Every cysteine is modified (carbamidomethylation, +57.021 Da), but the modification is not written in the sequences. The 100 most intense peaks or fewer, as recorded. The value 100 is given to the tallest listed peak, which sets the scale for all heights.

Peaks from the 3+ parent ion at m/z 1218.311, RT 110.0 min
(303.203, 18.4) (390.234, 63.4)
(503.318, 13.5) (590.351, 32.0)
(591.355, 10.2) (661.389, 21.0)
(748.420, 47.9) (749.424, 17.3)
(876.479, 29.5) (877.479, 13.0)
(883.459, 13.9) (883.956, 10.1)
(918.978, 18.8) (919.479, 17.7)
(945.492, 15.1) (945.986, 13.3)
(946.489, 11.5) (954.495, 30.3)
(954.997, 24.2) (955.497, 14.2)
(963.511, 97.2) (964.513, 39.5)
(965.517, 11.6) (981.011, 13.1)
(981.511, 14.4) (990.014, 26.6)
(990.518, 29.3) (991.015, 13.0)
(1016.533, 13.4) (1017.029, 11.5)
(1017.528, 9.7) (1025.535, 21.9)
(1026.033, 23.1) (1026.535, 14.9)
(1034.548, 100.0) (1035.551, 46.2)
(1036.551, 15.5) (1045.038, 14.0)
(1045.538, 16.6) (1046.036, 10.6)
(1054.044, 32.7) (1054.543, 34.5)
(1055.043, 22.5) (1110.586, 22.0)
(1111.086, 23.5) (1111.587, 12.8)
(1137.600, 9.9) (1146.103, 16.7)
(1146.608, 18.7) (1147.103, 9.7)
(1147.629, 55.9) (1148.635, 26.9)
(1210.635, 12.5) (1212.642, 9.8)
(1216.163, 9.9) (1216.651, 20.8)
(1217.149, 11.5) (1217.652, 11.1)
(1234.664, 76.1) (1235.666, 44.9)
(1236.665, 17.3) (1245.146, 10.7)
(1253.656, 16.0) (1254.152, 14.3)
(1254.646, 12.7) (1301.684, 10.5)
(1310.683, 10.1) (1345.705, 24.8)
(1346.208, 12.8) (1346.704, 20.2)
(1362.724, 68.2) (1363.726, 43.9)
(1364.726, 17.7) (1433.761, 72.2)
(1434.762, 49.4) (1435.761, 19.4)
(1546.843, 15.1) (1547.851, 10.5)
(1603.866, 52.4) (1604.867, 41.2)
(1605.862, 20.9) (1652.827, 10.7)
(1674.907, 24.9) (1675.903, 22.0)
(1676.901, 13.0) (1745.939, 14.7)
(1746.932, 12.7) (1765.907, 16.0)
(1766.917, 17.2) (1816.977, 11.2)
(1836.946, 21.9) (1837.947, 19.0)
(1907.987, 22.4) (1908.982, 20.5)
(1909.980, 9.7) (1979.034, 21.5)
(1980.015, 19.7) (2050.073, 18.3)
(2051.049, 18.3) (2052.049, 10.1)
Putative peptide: TSANPLSTLSSHLSQQLAAAAGLAQSLASQSASISGVK
Chance of being right: 0.99
Lower-ranked matches: -
Modifications: none
Molecular formula: C154H262N46O56
Monoisotopic mass: 3651.9068 Da
Matched intensity: 93%
Bonds covered: 20 of 37
Taxon: Homo sapiens
Residues the ladder does not order: T1-Q16, G36-K38
Marked peaks: y11 (1034.55); y10 (963.51); y13 (1234.66); y15 (1433.76); y14 (1362.72); y4 (390.23); y12 (1147.63); y17 (1603.87); y15 13C (1434.76); y8 (748.42); y11 13C (1035.55); y13 13C (1235.67); y14 13C (1363.73); y17 13C (1604.87); y10 13C (964.51); b22^2 13C (1054.54); b22^2 (1054.04); y6 (590.35); b19^2 (954.50); y9 (876.48); b20^2 13C (990.52); y12 13C (1148.64); b20^2 (990.01); y18 (1674.91); b28^2 (1345.71); b19^2 13C (955.00); b23^2 13C (1111.09); b21^2 13C (1026.03); b22^2 13C2 (1055.04); b19 (1907.99); b23^2 (1110.59); y18 13C (1675.90); b21^2 (1025.54); b18 (1836.95); b20 (1979.03); y7 (661.39); y17 13C2 (1605.86); y13-H2O (1216.65); b19 13C (1908.98); b28^2 13C2 (1346.70); y15 13C2 (1435.76); b18 13C (1837.95); b18^2 (918.98); b24^2 13C (1146.61); y3 (303.20); b21 (2050.07); b18^2 13C (919.48); y14 13C2 (1364.73); y8 13C (749.42); y13 13C2 (1236.67); b17 13C (1766.92); b24^2 (1146.10); b22-H2O^2 13C (1045.54); b26^2 (1253.66); b17 (1765.91); y11 13C2 (1036.55); y16 (1546.84); b21^2 13C2 (1026.54); y19 (1745.94); b20-H2O^2 13C (981.51); b26^2 13C (1254.15); b19^2 13C2 (955.50); b22-H2O^2 (1045.04); b17^2 (883.46); y5 (503.32); y11-H2O (1016.53); b20-H2O^2 (981.01); y9 13C (877.48); b20^2 13C2 (991.02); y18 13C2 (1676.90); b23^2 13C2 (1111.59); b28^2 13C (1346.21); b26^2 13C2 (1254.65); y19 13C (1746.93); y10 13C2 (965.52); y20 (1816.98); y13-H2O 13C (1217.65); b16 (1652.83); b22-H2O^2 13C2 (1046.04); y16 13C (1547.85); y6 13C (591.36); b17^2 13C (883.96); precursor-NH3^3 (1212.64); b24^2 13C2 (1147.10); b19 13C2 (1909.98); y11-H2O 13C (1017.53)

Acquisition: The sample material stems from Homo sapiens. Sample conditions: strain: U2OS; treatment: hydroxyurea; time: 2 h; extract: His10-SUMO-2 conjugate purification (denaturing). Digestion: trypsin. Fragmentation mode: HCD.